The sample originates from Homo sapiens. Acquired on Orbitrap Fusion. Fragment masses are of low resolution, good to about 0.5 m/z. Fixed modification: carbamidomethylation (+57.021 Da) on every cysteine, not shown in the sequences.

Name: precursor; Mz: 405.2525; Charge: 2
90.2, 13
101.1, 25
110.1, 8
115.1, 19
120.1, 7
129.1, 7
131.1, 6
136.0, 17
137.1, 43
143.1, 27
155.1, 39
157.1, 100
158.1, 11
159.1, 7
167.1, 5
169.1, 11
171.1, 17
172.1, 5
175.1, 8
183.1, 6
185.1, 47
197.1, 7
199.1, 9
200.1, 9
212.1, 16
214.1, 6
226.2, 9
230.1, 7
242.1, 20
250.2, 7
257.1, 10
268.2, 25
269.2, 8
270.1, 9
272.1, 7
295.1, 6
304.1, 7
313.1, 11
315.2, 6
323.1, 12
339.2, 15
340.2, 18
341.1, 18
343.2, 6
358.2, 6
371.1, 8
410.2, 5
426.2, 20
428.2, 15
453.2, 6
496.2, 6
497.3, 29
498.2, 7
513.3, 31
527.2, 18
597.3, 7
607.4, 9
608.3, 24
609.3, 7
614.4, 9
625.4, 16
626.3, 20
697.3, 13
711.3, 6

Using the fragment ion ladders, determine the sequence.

In neutral form, the 2+ precursor at m/z 405.2525 has a mass of 808.490 Da.

The y ladder begins at 19.018 (water plus a proton) and is read from the C-terminus:
y? 155.1: +136.1 = a gap of unknown composition
y? 268.2: +113.1 = L/I
y? 339.2: +71.0 = A
y? 426.2: +87.0 = S
y? 497.3: +71.1 = A
y? 625.4: +128.1 = K/Q
What is left from the last y ion to MH+: 184.1 = possibly A + L/I, or P + S

We read the b series from the N-terminus, starting from a proton (1.007):
b2 185.1: +184.1 = possibly A + L/I, or P + S
b3 313.1: +128.0 = K/Q

Sequence with mass gaps: [184.1 Da](K/Q)ASAL[136.1 Da]. L = Leu or Ile.

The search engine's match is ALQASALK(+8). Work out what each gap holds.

AL weighs 184.121, for the gap of 184.1.
K(+8) weighs 136.109, for the gap of 136.1.
The peptide's calculated mass is 808.490 Da.

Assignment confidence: almost certain
Annotated peaks:
y1-H2O: 137.1
y1: 155.1
a2: 157.1
b2-H2O: 167.1
b2: 185.1
y2-H2O: 250.2
y2: 268.2
b3-H2O: 295.1
b3: 313.1
y3: 339.2
y4: 426.2
b5-H2O: 453.2
y5: 497.3
y5 13C: 498.2
y6-H2O: 607.4
y6-NH3: 608.3
y6-NH3 13C: 609.3
y6: 625.4